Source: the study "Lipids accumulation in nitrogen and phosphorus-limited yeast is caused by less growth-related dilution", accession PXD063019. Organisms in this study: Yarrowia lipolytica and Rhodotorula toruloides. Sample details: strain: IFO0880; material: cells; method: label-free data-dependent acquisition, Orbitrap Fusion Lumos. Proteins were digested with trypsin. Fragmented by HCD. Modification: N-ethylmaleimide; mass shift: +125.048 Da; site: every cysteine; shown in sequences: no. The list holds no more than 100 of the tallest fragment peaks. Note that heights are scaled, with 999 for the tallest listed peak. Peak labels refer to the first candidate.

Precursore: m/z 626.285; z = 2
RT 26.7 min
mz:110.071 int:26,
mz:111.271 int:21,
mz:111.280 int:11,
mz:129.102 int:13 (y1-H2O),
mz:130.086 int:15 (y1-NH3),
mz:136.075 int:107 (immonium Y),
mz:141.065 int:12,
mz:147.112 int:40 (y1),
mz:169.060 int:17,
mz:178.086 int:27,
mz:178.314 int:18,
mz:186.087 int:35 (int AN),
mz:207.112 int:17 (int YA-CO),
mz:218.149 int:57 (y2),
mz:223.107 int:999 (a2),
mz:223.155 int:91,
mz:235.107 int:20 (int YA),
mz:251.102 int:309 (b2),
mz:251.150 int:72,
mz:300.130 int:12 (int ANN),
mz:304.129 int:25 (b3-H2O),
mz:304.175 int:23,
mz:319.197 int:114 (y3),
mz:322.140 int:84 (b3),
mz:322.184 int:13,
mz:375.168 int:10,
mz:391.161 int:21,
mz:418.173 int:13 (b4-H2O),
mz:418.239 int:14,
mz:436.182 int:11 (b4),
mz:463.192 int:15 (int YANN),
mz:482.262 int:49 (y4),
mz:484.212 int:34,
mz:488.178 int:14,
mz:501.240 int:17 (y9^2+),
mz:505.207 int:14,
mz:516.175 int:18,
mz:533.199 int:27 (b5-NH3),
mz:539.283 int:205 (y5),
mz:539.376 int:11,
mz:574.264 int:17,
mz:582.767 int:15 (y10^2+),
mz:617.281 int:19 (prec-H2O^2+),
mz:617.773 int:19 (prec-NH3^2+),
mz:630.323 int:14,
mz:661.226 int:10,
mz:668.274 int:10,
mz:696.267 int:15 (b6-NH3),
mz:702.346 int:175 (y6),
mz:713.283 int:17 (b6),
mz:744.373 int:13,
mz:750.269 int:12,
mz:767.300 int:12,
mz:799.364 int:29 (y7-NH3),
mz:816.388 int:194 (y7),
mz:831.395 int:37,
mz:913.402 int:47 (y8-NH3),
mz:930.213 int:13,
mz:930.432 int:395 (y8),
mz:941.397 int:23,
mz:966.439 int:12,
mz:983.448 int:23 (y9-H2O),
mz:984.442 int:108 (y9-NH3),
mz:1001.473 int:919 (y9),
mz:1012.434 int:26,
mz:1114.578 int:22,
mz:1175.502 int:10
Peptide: SYANNYGYTAK, 99%
Elemental formula: C56H78N14O19 | Monoisotopic mass: 1250.5568 Da | Share of listed intensity explained: 86% | Neutral mass: 1250.555 Da | Residues whose order the peaks leave open: none
Looks chimeric with: HIAVSNPDVSGR (2+), giving b2 251.150, y4 418.239, y6 630.323, y8 831.395, y11 1114.578